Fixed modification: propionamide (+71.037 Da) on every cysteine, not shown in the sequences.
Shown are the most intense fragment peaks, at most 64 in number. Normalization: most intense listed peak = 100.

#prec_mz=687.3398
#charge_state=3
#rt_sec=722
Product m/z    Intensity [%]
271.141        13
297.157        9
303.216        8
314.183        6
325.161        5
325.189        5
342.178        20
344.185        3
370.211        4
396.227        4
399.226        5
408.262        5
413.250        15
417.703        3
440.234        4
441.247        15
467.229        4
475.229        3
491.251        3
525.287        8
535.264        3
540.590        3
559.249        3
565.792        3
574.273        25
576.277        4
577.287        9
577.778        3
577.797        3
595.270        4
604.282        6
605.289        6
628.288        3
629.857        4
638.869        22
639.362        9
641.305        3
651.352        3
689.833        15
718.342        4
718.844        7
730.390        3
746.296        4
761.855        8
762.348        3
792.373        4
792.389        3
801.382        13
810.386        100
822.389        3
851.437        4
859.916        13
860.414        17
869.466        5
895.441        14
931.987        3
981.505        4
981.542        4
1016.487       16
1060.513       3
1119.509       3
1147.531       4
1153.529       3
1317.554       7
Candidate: GAAAAVPSGPGAHGGGGGGGAQDKR
How sure: strong, 90%
Also possible: n/a
PTMs: none; Formula: C83H134N32O30; Monoisotopic mass: 2058.9944 Da; Precursor mass error: +1.6 ppm; Bonds covered: 9 of 24; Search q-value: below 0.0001; Protein's organism: Homo sapiens; Stretches of unproven order: G1-A4, G11-H13, G14-D23, K24-R25
Peak annotations: 303.216 [y2] | 1016.487 [y12] | 641.305 [y15++] | 689.833 [y16++] | 718.342 [y17++] | 761.855 [y18++] | 810.386 [y19++] | 859.916 [y20++] | 895.441 [y21++] | 271.141 [b4] | 342.178 [b5] | 441.247 [b6] | 604.282 [y14-NH3++] | 801.382 [y19-H2O++] | 314.183 [a5] | 413.250 [a6] | 467.229 [internal PSGPGA] | 860.414 [y20++ M+1]

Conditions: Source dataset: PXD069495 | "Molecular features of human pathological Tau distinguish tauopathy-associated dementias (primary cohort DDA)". The biological source of the sample is Homo sapiens. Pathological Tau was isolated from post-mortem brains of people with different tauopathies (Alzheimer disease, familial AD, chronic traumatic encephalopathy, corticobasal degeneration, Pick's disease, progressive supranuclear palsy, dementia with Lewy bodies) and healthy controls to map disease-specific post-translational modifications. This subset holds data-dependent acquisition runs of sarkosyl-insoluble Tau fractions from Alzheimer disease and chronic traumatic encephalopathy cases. The sample: material: cerebral cortex; clinical group: chronic traumatic encephalopathy; extract: sarkosyl-insoluble fraction. Proteins were cut into peptides with trypsin. Mass spectrometer: timsTOF Pro.